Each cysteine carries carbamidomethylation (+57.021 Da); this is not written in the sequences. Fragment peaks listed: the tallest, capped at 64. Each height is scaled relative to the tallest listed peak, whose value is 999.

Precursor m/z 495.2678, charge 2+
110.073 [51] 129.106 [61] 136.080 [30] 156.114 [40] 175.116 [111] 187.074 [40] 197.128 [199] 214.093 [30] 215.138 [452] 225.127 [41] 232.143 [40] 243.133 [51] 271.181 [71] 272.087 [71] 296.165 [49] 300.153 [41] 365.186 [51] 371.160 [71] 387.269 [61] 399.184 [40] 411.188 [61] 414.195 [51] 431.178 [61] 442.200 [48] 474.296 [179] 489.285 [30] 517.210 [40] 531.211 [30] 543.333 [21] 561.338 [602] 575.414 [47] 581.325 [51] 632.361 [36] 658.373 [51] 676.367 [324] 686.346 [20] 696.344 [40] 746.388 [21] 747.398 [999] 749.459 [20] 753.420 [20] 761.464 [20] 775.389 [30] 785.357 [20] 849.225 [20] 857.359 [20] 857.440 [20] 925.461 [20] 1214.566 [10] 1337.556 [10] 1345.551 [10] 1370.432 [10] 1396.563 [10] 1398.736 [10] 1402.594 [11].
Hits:
#1 EIADSSVLR: 99%
Mods: none
Elemental formula: C41H72N12O16
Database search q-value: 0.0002
Taxon: Oryctolagus cuniculus
Matched peaks:
* 747.398 = y7+
* 561.338 = y5+
* 215.138 = a2+
* 676.367 = y6+
* 474.296 = y4+
* 175.116 = y1+
* 271.181 = y2-NH3+
* 387.269 = y3+
* 411.188 = b4-H2O+
* 243.133 = b2+
* 296.165 = b3-H2O+
* 225.127 = b2-H2O+
* 300.153 = internal-IAD
* 543.333 = y5-H2O+

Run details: The sample was taken from Oryctolagus cuniculus cuniculus. Pooled sperm membrane protein extracts resolved by 1D SDS-PAGE, 5 gel slices in-gel trypsin digested; nanoLC C18 30-min gradient on TripleTOF 5600, data-dependent acquisition for SWATH spectral library. Recorded for this sample: strain: paternal line R; material: spermatozoa. Digestion of the proteins employed trypsin. The data come from TripleTOF 5600.